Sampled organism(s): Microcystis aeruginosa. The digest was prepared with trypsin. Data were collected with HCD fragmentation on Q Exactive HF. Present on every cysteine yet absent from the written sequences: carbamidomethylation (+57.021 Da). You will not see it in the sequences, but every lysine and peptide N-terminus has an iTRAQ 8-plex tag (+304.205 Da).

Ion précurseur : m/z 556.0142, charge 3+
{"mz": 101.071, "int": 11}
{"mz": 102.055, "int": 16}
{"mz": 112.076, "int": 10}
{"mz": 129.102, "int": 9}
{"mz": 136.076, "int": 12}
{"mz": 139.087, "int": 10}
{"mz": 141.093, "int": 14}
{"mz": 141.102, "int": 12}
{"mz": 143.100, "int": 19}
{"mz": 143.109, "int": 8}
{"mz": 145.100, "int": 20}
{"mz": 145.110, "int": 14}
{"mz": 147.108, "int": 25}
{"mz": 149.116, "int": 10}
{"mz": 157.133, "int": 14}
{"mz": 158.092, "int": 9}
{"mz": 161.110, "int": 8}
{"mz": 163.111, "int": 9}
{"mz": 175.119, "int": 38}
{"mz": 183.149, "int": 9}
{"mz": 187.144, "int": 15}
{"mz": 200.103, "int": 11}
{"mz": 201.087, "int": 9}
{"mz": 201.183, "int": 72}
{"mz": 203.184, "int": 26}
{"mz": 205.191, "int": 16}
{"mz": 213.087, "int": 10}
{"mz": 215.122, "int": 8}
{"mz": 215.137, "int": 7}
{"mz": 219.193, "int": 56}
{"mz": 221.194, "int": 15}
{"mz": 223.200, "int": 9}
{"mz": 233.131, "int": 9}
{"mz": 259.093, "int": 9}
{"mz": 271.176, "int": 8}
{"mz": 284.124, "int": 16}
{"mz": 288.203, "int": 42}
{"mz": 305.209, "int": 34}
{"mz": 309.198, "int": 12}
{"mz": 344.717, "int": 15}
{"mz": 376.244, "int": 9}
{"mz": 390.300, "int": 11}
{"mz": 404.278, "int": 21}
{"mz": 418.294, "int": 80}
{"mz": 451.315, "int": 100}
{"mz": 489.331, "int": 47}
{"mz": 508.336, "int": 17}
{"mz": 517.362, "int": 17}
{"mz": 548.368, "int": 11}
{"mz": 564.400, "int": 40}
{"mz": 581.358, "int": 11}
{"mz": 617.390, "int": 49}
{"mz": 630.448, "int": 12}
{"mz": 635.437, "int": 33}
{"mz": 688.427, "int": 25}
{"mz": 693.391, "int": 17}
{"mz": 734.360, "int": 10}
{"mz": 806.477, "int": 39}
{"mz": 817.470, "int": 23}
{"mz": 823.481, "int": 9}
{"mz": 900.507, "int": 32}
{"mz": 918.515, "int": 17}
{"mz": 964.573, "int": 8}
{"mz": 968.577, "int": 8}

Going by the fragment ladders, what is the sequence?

The neutral mass is 1665.021 Da for the 3+ precursor at m/z 556.0142.

Reading from the C-terminal end, the y series starts at water plus a proton (19.018):
y1 451.315: +432.297 = K(+304.21)
y2 564.400: +113.085 = L/I
y3 635.437: +71.037 = A
Step from the final y ion to the whole peptide (MH+): 1030.59 = an unassigned stretch

Starting from a proton (1.007), the b series reads from the N-terminus:
b1 418.294: +417.287 = L/I with the terminal +304.21
b2 489.331: +71.037 = A
b3 617.390: +128.059 = Q
b4 688.427: +71.037 = A
b5 817.470: +129.043 = E
b6 918.515: +101.045 = T

Given the precursor mass, the b ion at 918.515 and the y ion at 635.437 break bonds that are 113.08 apart: L/I

The matched peptide reads IAQAETIALK and has a calculated mass of 1665.029 Da. These steps cannot tell L from I.

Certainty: 0.99
Fragment ions: immonium Q at 101.071 | immonium E at 102.055 | tag ion at 305.209 | a1 at 390.300 | b1 at 418.294 | y1 at 451.315 | b2 at 489.331 | y2 at 564.400 | b3 at 617.390 | y3 at 635.437 | b4 at 688.427 | b5 at 817.470 | b6-H2O at 900.507 | b6 at 918.515